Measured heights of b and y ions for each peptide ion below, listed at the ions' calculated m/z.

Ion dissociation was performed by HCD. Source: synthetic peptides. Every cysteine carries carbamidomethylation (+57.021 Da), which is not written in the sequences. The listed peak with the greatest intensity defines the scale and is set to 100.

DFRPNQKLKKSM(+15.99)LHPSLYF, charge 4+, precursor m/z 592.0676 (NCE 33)
166.086 = 100 "y1"
263.103 = 3 "b2"
329.150 = 10 "y2"
419.204 = 6 "b3"
500.272 = 6 "b8++"
564.320 = 5 "b9++"
580.651 = 19 "b14+++"
613.002 = 3 "b15+++"
617.338 = 3 "y15+++"
628.367 = 3 "b10++"
642.012 = 11 "b16+++"
679.707 = 2 "b17+++"
758.358 = 5 "b6"
801.943 = 2 "b13++"
870.472 = 9 "b14++"
886.453 = 5 "b7"
999.537 = 3 "b8"

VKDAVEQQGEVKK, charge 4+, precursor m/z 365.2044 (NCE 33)
147.113 = 100 "y1"
172.102 = 3 "b3++"
187.642 = 14 "y3++"
228.171 = 63 "b2"
275.208 = 92 "y2"
280.674 = 23 "y5++"
343.198 = 22 "b3"
344.703 = 5 "y6++"
374.276 = 64 "y3"
385.706 = 3 "b7++"
414.235 = 71 "b4"
473.254 = 6 "y8++"
503.319 = 9 "y4"
513.303 = 19 "b5"
560.340 = 88 "y5"
642.346 = 4 "b6"
688.399 = 23 "y6"
945.500 = 3 "y8"

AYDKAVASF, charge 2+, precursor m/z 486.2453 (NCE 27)
166.086 = 100 "y1"
235.108 = 24 "b2"
253.118 = 68 "y2"
324.155 = 6 "y3"
324.671 = 1 "b6++"
350.135 = 5 "b3"
360.190 = 2 "b7++"
403.706 = 2 "b8++"
423.224 = 1 "y4"
450.727 = 2 "y8++"
478.230 = 7 "b4"
494.261 = 2 "y5"
549.267 = 14 "b5"
622.356 = 8 "y6"
648.335 = 32 "b6"
719.372 = 56 "b7"
737.383 = 64 "y7"
806.404 = 35 "b8"
900.446 = 8 "y8"

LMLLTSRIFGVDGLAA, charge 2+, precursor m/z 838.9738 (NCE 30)
161.092 = 48 "y2"
245.132 = 100 "b2"
358.216 = 71 "b3"
446.225 = 11 "y5"
471.300 = 6 "b4"
566.831 = 8 "b10++"
572.348 = 8 "b5"
616.365 = 8 "b11++"
702.389 = 30 "b13++"
815.481 = 30 "b7"
928.565 = 40 "b8"
1018.568 = 14 "y10"
1075.633 = 73 "b9"
1105.600 = 20 "y11"
1132.655 = 38 "b10"
1206.648 = 40 "y12"
1231.723 = 90 "b11"
1319.732 = 21 "y13"
1346.750 = 31 "b12"
1403.771 = 100 "b13"
1432.816 = 20 "y14"
1516.856 = 24 "b14"

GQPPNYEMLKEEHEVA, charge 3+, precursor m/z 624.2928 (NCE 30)
186.087 = 37 "b2"
189.123 = 5 "y2"
283.140 = 2 "b3"
318.166 = 1 "y3"
421.206 = 1 "y7++"
455.225 = 4 "y4"
543.268 = 1 "y9++"
584.267 = 1 "y5"
713.310 = 3 "y6"
746.343 = 2 "y12++"
794.869 = 19 "y13++"
841.405 = 4 "y7"
843.396 = 100 "y14++"
954.489 = 1 "y8"
1085.530 = 2 "y9"

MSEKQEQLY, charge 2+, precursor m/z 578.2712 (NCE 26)
182.081 = 52 "y1"
219.080 = 13 "b2"
295.165 = 38 "y2"
348.122 = 3 "b3"
367.163 = 4 "b6++"
431.192 = 53 "b7++"
476.217 = 3 "b4"
487.734 = 20 "b8++"
552.266 = 1 "y4"
604.276 = 9 "b5"
680.325 = 2 "y5"
733.319 = 15 "b6"
808.420 = 7 "y6"
861.377 = 100 "b7"
937.463 = 17 "y7"
974.461 = 39 "b8"
1024.495 = 27 "y8"

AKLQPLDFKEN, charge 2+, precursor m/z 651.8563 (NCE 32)
133.061 = 8 "y1"
200.139 = 80 "b2"
262.103 = 9 "y2"
313.223 = 43 "b3"
390.198 = 35 "y3"
431.719 = 9 "y7++"
441.282 = 34 "b4"
521.308 = 1 "b9++"
537.267 = 34 "y4"
585.830 = 12 "b10++"
616.338 = 6 "y10++"
651.419 = 4 "b6"
652.294 = 11 "y5"
765.378 = 5 "y6"
766.446 = 15 "b7"
862.430 = 100 "y7"
913.514 = 9 "b8"
990.489 = 4 "y8"
1041.609 = 6 "b9"
1103.573 = 14 "y9"
1170.652 = 1 "b10"

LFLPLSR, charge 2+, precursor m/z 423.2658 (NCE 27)
175.119 = 2 "y1"
236.648 = 15 "y4++"
261.160 = 58 "b2"
293.190 = 8 "y5++"
374.244 = 3 "b3"
375.235 = 4 "y3"
471.297 = 1 "b4"
472.288 = 100 "y4"
585.372 = 57 "y5"
732.440 = 13 "y6"

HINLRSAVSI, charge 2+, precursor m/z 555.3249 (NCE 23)
110.071 = 19 "H immonium"
132.102 = 6 "y1"
219.134 = 20 "y2"
251.150 = 49 "b2"
396.727 = 9 "b7++"
446.262 = 54 "b8++"
489.778 = 47 "b9++"
632.373 = 3 "y6"
792.448 = 5 "b7"
859.500 = 100 "y8"
891.516 = 23 "b8"
972.584 = 32 "y9"
978.548 = 4 "b9"